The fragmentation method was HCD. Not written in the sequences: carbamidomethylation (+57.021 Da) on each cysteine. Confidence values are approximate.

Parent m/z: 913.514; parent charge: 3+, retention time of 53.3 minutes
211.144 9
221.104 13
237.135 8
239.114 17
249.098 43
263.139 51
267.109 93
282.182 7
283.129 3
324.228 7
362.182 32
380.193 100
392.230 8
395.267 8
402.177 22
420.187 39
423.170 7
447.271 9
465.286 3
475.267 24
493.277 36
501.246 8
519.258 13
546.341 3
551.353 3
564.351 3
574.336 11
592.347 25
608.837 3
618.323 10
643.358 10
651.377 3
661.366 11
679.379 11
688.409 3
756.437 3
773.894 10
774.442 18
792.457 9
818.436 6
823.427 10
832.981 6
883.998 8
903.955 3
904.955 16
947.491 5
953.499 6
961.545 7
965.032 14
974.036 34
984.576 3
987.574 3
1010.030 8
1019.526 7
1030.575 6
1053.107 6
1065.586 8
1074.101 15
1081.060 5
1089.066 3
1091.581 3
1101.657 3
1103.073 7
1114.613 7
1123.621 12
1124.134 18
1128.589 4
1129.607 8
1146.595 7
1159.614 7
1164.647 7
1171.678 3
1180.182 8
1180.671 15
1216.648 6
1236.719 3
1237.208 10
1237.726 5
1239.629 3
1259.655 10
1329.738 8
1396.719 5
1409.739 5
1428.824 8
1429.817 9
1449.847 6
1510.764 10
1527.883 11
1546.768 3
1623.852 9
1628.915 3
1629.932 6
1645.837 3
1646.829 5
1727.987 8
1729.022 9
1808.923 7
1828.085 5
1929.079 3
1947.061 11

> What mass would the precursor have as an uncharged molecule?
The expression (m/z − 1.00728) × 3 evaluates to 2737.520 Da.

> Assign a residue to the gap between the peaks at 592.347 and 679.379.
The spacing comes out at 87.032. That corresponds to serine (S), residue mass 87.032.

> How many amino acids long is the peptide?
It contains 24 residues.

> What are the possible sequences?
EHLLVSIPLLINHLQAESIVVHTY
Assignment confidence: 0.99

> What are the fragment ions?
- 283.13: y2 +TY
- 420.19: y3 +H
- 519.26: y4 +V
- 618.32: y5 +V
- 818.44: y7 +SI
- 947.49: y8 +E
- 1146.60: y10 +QA
- 1259.66: y11 +L
- 1396.72: y12 +H
- 1510.76: y13 +N
- 1623.85: y14 +I
- 1947.06: y17 +PLL
- 974.04: y17++
- 1030.58: y18++ +I
- 1074.10: y19++ +S
- 1123.62: y20++ +V
- 1180.18: y21++ +L
- 1236.72: y22++ +L
- 267.11: b2 +EH
- 380.19: b3 +L
- 493.28: b4 +L
- 592.35: b5 +V
- 679.38: b6 +S
- 792.46: b7 +I
- 402.18: y3-H2O
- 501.25: y4-H2O
- 1128.59: y10-H2O
- 1929.08: y17-H2O
- 965.03: y17-H2O++
- 1065.59: y19-NH3++
- 1114.61: y20-H2O++
- 1171.68: y21-NH3++
- 249.10: b2-H2O
- 362.18: b3-H2O
- 475.27: b4-H2O
- 574.34: b5-H2O
- 661.37: b6-H2O
- 774.44: b7-H2O
- 984.58: b9-H2O
- 1101.66: b20-H2O++
- 239.11: a2
- 564.35: a5
- 211.14: int IP
- 237.14: int VH
- 324.23: int IPL
- 551.35: int PLLIN
- 688.41: int PLLINH

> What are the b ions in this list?
b2, b3, b4, b5, b6 and b7.